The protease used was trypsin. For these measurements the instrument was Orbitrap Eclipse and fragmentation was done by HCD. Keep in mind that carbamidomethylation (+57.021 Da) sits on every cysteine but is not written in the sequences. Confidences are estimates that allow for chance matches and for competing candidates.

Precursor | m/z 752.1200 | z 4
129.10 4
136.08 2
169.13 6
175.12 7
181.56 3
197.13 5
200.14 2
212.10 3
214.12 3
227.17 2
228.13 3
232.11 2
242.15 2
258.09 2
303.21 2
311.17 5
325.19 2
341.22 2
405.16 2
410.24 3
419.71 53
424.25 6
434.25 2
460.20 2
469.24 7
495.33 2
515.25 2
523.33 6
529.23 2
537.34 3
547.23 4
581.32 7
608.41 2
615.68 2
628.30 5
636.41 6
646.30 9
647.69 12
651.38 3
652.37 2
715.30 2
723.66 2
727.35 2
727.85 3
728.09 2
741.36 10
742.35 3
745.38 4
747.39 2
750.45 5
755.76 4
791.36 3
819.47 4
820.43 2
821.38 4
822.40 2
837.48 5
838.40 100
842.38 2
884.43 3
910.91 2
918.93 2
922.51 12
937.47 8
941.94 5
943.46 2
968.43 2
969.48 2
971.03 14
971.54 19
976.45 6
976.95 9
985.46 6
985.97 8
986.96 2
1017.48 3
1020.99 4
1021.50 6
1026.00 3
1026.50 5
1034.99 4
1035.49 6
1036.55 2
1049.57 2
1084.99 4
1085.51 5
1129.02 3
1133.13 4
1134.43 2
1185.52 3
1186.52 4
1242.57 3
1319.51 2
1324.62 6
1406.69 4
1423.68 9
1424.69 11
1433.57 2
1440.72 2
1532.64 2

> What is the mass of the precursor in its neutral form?
M = (m/z − 1.00728) × 4 = 3004.451 Da.

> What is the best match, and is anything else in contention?
VPVNLLNSPDCDVKTDDSVVPCFMKR
Reliability: 0.99

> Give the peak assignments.
169.13 a2, 175.12 y1, 197.13 b2, 200.14 int NL-28, 214.12 int VN, 227.17 int LL, 228.13 int NL, 258.09 int PC, 303.21 y2, 311.17 int PVN, 341.22 int NLL, 410.24 b4, 419.71 y6^2, 424.25 int PVNL, 434.25 y3, 460.20 int KTDD, 469.24 y7^2, 495.33 a5, 523.33 b5, 581.32 y4, 608.41 a6, 636.41 b6, 651.38 int PVNLLN, 715.30 int PDCDVK, 723.66 y18^3, 727.35 y25^4, 727.85 y12^2, 741.36 y5, 750.45 b7, 819.47 b8-18, 821.38 y6-17, 837.48 b8, 838.40 y6, 884.43 b16^2, 937.47 y7, 941.94 b17^2, 969.48 y25^3, 976.45 b18-18^2, 976.95 b18-17^2, 985.46 b18^2, 985.97 b18^2 iso1, 1026.00 b19-18^2, 1026.50 b19-17^2, 1034.99 b19^2, 1035.49 b19^2 iso1, 1036.55 y8, 1049.57 b10, 1084.99 y18^2, 1185.52 y20^2, 1324.62 b12, 1423.68 b13, 1424.69 b13 iso1